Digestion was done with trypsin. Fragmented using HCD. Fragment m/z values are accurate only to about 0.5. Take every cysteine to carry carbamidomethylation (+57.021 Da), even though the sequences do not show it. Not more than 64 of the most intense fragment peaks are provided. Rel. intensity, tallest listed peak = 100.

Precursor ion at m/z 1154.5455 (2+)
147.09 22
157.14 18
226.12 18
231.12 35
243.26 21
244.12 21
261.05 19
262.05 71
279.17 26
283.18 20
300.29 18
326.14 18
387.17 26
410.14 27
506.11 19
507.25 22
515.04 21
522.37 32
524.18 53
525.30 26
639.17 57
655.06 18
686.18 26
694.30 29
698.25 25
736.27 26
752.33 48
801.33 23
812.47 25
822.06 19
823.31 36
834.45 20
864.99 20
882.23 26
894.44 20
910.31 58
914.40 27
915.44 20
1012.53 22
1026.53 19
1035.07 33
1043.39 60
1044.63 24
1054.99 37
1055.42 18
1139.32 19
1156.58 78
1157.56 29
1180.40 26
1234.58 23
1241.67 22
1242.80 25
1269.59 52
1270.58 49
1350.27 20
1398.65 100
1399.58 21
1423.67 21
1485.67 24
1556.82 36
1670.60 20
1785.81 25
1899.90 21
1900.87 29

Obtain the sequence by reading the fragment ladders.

From precursor m/z 1154.5455 and charge 2+, the neutral mass comes to 2307.076 Da.

Stepping through the y ions from the C-terminus, beginning from water plus a proton (19.018):
y1 147.09: +128.07 = K/Q
y2 262.05: +114.96 = D
y4 524.18: +262.13 = a gap (could be D + F, or D + M(+15.99), or M + M, or V + Y, in either order)
y5 639.17: +114.99 = D
y6 752.33: +113.16 = L/I
y7 823.31: +70.98 = A
y8 910.31: +87.00 = S
From the last y ion to the whole peptide (MH+): 1397.77 = a gap, left open

The b series goes from the N-terminus, and its starting value is a proton (1.007):
b ion 387.17: +386.16 = a gap, left open
b ion 914.40: +527.23 = a gap, left open
b ion 1043.39: +128.99 = E
b ion 1156.58: +113.19 = L/I
b ion 1269.59: +113.01 = L/I
b ion 1398.65: +129.06 = E
b ion 1485.67: +87.02 = S
b ion 1556.82: +71.15 = A
b ion 1899.90: +343.08 = a gap, left open
The last b ion falls 390.17 short of MH+ minus water, which corresponds to a gap, left open

The complement of y 524.18 lies 114.99 from b 1899.90: D
The complement of y 262.05 lies 147.14 from b 1899.90: F

The steps fix <386.16><527.23>ELLESALDDFD(K/Q), where a mass stands for residues that they leave open. Any L could be I.

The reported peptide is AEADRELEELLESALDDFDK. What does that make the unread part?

AEAD weighs 386.144, for the gap of 386.16.
RELE weighs 527.270, for the gap of 527.23.
Peptide mass: 2307.075 Da (calculated).

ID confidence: confident, 99%
Peak identities: 1398.65 b12; 1156.58 b10; 262.05 y2; 1043.39 b9; 910.31 y8; 639.17 y5; 524.18 y4; 1269.59 b11; 1270.58 b11 iso1; 752.33 y6; 1054.99 y18²⁺; 1556.82 b14; 823.31 y7; 1157.56 b10 iso1; 1900.87 b17 iso1; 914.40 b8; 387.17 b4; 698.25 y12²⁺; 1485.67 b13; 507.25 y4-NH3; 147.09 y1; 1399.58 b12 iso1; 1899.90 b17; 915.44 b8 iso1; 506.11 y4-H2O; 1026.53 b9-NH3